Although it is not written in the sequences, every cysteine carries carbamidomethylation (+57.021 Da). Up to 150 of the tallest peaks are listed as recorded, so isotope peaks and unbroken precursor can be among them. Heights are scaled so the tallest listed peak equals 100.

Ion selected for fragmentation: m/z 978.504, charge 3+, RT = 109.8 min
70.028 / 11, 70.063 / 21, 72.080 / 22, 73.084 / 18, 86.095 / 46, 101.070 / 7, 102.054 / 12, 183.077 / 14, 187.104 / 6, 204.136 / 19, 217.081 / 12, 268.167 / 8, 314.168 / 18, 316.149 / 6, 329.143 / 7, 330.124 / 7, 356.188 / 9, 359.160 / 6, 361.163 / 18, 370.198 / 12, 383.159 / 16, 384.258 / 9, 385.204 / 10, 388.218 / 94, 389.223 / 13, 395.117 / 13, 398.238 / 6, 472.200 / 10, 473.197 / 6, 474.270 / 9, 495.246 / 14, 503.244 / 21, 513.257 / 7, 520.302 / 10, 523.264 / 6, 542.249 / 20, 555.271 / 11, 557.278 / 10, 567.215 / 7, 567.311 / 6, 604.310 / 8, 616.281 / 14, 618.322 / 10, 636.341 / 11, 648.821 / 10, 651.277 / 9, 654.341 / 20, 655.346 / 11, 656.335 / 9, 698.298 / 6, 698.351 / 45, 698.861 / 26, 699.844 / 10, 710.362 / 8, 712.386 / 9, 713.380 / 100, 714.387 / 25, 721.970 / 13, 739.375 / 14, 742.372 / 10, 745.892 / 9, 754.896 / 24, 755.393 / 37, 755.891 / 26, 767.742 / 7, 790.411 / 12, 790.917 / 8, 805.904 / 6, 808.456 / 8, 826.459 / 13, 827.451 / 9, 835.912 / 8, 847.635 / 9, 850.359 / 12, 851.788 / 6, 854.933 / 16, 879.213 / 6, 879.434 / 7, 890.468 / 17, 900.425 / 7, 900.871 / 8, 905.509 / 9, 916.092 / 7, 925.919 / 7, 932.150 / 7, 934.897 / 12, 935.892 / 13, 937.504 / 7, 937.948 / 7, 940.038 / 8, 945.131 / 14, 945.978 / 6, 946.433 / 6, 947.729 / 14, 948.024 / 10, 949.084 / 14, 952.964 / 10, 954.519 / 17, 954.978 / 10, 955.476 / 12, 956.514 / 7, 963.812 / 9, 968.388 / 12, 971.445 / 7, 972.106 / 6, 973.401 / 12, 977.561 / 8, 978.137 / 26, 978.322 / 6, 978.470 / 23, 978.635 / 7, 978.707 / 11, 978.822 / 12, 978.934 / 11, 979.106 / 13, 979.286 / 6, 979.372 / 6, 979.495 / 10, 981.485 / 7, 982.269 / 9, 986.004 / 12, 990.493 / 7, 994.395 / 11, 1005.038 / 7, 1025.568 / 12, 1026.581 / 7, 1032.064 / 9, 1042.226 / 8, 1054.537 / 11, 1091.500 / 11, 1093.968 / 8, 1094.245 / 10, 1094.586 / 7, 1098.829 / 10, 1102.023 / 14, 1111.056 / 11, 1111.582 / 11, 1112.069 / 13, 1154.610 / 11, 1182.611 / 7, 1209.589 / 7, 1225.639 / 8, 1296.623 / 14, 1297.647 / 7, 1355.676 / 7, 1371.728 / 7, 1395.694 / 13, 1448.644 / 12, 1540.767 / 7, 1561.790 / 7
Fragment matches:
| m/z | ion |
|---|---|
| 204.136 | y2 |
| 388.218 | y4 |
| 503.244 | y5 |
| 713.380 | y7 |
| 826.459 | y8 |
| 954.519 | y9 |
| 1025.568 | y10 |
| 1154.610 | y11 |
| 1225.639 | y12 |
| 555.271 | b6 |
| 654.341 | b7 |
| 755.393 | b8 |
| 981.485 | b10 |
| 1296.623 | b13 |
| 1395.694 | b14 |
| 187.104 | y2-17 |
| 808.456 | y8-18 |
| 937.504 | y9-17 |
| 604.310 | y12-18^2+ |
| 636.341 | b7-18 |
| 1561.790 | b16-18 |
| 314.168 | internal IAE |
| 316.149 | internal SLD |
| 329.143 | internal EAQ |
| 385.204 | internal GVEV |
| 70.063 | imm P |
| 72.080 | imm V |
| 86.095 | imm L/I |
| 101.070 | imm Q |
| 102.054 | imm E |
| 389.223 | y4 13C |
| 655.346 | b7 13C |
| 714.387 | y7 13C |
Putative peptide: APTGVEVTPESLDVIAEAEAQLPLDPSGK (confidence 0.98)
Formula: C128H209N31O47
Bond coverage: 15 of 28
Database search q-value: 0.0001
Source protein: Aspartate--tRNA(Asp/Asn) ligase (aspS, I3R2A4)
Organism: Haloferax mediterranei
Precursor neutral mass: 2932.490 Da
Stretches of unproven order: A1-E6, P9-E10, S11-D13, I15-E17, P23-L24, P26-S27, G28-K29

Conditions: The sample is from Haloferax mediterranei ATCC 33500. Experimental condition: strain: R-4 (ATCC 33500); material: membrane fraction (detergent micelles); genotype: wild type; treatment: anaerobic with 50 mM nitrate (denitrifying); time: 6 days anaerobic incubation; medium: 20% salt water with 0.5% yeast extract; extract: Triton X-100 solubilised membrane proteins; method: reversed-phase peptide LC, positive ESI QTOF, Auto MS/MS. Digest: trypsin. Which fragmentation method? CID.